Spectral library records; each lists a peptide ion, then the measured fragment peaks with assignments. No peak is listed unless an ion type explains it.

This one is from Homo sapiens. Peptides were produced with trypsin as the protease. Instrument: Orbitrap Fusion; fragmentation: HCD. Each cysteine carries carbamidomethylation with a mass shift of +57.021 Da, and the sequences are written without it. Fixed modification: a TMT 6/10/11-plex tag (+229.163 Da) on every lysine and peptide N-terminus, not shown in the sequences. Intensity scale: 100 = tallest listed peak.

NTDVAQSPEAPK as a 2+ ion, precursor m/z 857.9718
230.170 57% (whole tag),
298.138 4% (internal-PEA),
316.213 8% (a1),
344.212 17% (b1),
376.275 16% (y1),
417.264 6% (a2),
445.259 8% (b2),
473.327 100% (y2),
544.364 30% (y3),
560.286 83% (b3),
631.358 5% (a4),
659.354 34% (b4),
673.406 4% (y4),
702.396 4% (a5),
730.391 34% (b5),
770.460 39% (y5),
849.460 7% (p-NH3 2+),
917.486 6% (a7),
927.472 8% (b7-H2O),
945.482 26% (b7),
968.529 4% (y7-NH3),
985.546 6% (y7),
1056.588 11% (y8),
1143.582 4% (a9),
1155.651 6% (y9),
1171.578 16% (b9),
1242.611 11% (b10)
Match probability: 0.99

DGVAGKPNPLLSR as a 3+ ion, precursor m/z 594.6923
158.092 10% (y1-NH3),
175.118 52% (y1),
230.169 100% (whole tag),
245.125 12% (y2-NH3),
345.196 18% (b1),
493.805 58% (b6 2+),
501.286 17% (b3),
585.362 22% (y5),
599.350 66% (b8 2+),
629.351 10% (b5),
704.417 17% (b10 2+),
719.438 21% (y12 2+),
796.466 43% (y7),
804.468 12% (b12 2+),
804.963 15% (b12 2+ iso1)
Match probability: 0.99

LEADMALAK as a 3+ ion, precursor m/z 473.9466
157.133 7% (internal-AL-CO),
185.128 3% (internal-AL),
230.170 43% (whole tag),
315.258 4% (a1),
343.252 8% (b1),
376.275 62% (y1),
444.303 2% (a2),
447.311 72% (y2),
472.297 10% (b2),
543.331 7% (b3),
560.396 24% (y3),
631.432 4% (y4),
658.359 100% (b4),
761.409 5% (a5),
789.399 33% (b5),
832.446 5% (a6),
860.437 20% (b6)
Match probability: 0.99